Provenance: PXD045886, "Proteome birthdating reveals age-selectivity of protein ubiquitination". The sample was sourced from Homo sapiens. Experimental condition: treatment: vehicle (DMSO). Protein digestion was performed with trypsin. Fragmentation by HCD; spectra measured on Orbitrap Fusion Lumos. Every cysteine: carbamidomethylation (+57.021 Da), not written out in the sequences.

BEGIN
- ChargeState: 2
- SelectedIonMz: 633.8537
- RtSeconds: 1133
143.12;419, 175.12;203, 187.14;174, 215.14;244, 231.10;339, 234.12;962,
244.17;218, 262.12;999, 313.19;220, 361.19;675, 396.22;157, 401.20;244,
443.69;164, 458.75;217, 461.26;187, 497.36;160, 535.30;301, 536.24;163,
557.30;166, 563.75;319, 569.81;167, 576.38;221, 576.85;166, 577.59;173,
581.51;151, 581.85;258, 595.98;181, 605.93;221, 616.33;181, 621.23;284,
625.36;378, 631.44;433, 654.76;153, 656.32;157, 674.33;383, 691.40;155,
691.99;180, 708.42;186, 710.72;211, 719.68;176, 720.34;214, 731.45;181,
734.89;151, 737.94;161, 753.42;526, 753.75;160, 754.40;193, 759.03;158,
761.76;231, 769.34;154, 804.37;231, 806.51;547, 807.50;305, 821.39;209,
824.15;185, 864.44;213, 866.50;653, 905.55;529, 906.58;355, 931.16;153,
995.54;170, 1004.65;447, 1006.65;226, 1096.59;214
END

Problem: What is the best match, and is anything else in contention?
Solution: GLTELQQQFAK[+4.0251] (almost certain, 98%)

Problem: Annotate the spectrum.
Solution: 143.12: a2, 244.17: a3, 313.19: y5(2+), 401.20: b4, 625.36: y5, 753.42: y6, 866.50: y7, 995.54: y8, 1096.59: y9

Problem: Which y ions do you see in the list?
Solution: y5, y6, y7, y8 and y9.

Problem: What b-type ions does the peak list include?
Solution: b4.